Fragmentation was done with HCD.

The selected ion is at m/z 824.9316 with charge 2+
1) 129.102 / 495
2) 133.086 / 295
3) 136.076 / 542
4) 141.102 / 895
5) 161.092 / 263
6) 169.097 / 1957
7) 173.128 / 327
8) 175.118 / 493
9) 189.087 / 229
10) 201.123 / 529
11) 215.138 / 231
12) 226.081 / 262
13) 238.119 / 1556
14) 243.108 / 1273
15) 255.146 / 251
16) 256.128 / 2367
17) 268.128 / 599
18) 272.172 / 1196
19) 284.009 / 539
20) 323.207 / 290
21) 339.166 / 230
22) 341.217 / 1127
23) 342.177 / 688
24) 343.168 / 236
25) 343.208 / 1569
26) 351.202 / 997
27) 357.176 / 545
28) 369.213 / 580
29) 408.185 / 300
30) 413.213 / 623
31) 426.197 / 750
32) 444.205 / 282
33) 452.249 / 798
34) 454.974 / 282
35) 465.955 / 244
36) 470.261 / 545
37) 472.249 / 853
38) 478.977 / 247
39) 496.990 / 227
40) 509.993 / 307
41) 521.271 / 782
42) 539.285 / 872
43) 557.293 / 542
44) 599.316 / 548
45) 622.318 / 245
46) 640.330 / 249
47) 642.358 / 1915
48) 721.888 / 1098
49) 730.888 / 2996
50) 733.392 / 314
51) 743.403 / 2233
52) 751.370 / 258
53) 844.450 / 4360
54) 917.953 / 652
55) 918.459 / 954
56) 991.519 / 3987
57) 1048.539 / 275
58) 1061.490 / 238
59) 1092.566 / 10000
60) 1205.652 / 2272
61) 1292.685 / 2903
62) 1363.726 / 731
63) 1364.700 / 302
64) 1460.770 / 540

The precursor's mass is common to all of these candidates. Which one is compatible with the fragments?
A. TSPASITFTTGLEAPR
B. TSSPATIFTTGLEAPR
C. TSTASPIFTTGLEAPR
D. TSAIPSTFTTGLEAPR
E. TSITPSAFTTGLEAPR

Candidate A, TSPASITFTTGLEAPR. b and y ion matches: 18 for A, 13 for B, 11 for C, 14 for D and 11 for E.

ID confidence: 0.99
Fragment annotation:
175.118,y1
272.172,y2
343.208,y3
472.249,y4
642.358,y6
743.403,y7
844.450,y8
991.519,y9
1092.566,y10
1205.652,y11
1292.685,y12
1363.726,y13
1460.770,y14
730.888,y14²⁺
189.087,b2
357.176,b4
444.205,b5
557.293,b6
255.146,y2-NH3
721.888,y14-H2O²⁺
268.128,b3-H2O
339.166,b4-H2O
426.197,b5-H2O
539.285,b6-H2O
640.330,b7-H2O
161.092,a2
141.102,internal-PA-CO
169.097,internal-PA
173.128,internal-SI-CO
201.123,internal-SI
215.138,internal-IT
238.119,internal-SPA-H2O
256.128,internal-SPA
369.213,internal-PASI
470.261,internal-PASIT